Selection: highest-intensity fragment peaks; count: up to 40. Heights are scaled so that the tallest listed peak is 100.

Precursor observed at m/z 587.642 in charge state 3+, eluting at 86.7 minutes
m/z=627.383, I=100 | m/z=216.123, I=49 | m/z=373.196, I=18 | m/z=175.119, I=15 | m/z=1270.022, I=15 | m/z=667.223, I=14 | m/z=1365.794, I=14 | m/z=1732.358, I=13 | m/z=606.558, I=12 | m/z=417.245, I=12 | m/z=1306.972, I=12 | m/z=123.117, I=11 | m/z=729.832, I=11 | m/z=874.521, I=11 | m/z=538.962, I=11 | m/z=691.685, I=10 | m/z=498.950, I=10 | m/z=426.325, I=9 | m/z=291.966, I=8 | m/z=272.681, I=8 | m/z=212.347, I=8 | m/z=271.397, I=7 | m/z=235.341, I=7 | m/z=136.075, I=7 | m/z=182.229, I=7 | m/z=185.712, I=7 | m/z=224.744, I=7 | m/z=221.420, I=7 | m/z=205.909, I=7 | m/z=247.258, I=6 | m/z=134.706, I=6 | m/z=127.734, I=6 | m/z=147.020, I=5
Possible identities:
- MGM[+15.9949]AMEIILQPIIER (speculative, 35%)
- MGMAM[+15.9949]EIILQPIIER (speculative, 35%)
- M[+15.9949]GMAMEIILQPIIER (speculative, 20%)
The peaks do not settle the modification site.
Protein: Phosphoribulokinase (THSYN_17395, A0A2K8UAD2)
Neutral mass: 1759.904 Da
Ion assignments for the first candidate: 175.119 is y_1+, 417.245 is y_3+, 627.383 is y_5+, 667.223 is b_6+

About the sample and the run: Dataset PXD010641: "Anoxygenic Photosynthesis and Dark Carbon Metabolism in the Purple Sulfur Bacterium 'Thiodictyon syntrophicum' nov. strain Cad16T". Organism: Candidatus Thiodictyon syntrophicum str. Cad16. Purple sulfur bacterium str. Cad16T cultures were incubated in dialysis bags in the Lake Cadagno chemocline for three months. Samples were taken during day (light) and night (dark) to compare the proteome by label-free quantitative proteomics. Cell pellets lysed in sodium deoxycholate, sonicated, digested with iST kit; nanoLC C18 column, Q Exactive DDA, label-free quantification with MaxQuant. Recorded for this sample: strain: Cad16T; genome: GCA_002813775.1; material: cells from in situ dialysis bag culture; medium: autotrophic Pfennig's medium II; setting: Lake Cadagno chemocline, in situ. The proteins had been digested by trypsin. Instrument: Q Exactive (fragmentation by HCD).